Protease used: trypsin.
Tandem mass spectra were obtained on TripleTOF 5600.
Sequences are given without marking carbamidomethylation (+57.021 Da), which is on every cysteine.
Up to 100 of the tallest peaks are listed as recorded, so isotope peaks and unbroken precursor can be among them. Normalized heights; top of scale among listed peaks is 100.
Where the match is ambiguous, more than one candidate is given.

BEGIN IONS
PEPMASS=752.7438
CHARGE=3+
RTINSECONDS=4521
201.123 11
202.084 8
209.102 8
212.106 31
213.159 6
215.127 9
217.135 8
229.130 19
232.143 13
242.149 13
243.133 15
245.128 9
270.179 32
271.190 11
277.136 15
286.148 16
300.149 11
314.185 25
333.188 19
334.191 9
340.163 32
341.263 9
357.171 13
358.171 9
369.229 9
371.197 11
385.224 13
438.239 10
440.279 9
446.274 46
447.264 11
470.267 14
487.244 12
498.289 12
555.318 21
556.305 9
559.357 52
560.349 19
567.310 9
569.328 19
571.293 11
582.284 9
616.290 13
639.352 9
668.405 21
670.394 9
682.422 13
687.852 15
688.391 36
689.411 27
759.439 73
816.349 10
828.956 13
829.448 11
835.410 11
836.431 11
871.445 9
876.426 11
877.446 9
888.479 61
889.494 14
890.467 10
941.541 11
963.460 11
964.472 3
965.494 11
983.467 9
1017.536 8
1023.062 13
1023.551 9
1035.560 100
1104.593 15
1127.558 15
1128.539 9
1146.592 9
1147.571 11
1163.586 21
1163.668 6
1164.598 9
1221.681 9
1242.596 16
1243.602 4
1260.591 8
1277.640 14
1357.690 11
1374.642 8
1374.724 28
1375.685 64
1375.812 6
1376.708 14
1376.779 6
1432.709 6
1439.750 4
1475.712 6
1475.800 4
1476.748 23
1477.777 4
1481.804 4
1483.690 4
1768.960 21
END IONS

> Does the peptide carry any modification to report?
The answer is no.

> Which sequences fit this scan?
{"VVAVADILTPNQFEAELLTGR": "99%"}

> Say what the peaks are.
215.127 [y_4-17^2+], 232.143 [y_2], 242.149 [AVA internal], 243.133 [EL internal], 270.179 [b_3], 333.188 [y_3], 334.191 [y_3 M+1], 340.163 [PNQ internal], 440.279 [b_5], 446.274 [y_4], 555.318 [b_6], 559.357 [y_5], 668.405 [b_7], 670.394 [y_6-18], 687.852 [y_12^2+], 688.391 [y_6], 759.439 [y_7], 871.445 [y_8-17], 888.479 [y_8], 1017.536 [y_9-18], 1035.560 [y_9], 1146.592 [y_10-17], 1163.586 [y_10], 1164.598 [y_10 M+1], 1221.681 [b_12], 1277.640 [y_11], 1357.690 [y_12-17], 1374.724 [y_12]

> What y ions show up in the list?
y2, y3, y4, y5, y6, y7, y8, y9, y10, y11 and y12.

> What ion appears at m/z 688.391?
m/z 688.391: y_6, the last 6 residues (ELLTGR), charge 1+.

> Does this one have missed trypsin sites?
None.

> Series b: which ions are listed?
b3, b5, b6, b7 and b12.